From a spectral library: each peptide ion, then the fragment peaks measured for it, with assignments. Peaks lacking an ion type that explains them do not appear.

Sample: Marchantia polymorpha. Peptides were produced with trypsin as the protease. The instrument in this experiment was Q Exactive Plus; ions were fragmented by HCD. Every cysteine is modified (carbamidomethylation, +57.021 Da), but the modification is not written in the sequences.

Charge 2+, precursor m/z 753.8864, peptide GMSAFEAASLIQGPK
101.071 14 Imm-Q
120.081 79 Imm-F
129.102 45 y1-H2O
130.086 16 y1-NH3
147.113 45 y1
161.074 23 a2
189.069 33 b2
244.165 47 y2
258.090 39 b3-H2O
276.101 23 b3
301.187 34 y3
329.127 32 b4-H2O
429.246 41 y4
542.330 19 y5
655.408 14 y6
742.445 71 y7
813.482 77 y8
884.518 100 y9
1013.559 83 y10
1160.628 61 y11
Reliability: very high, 99%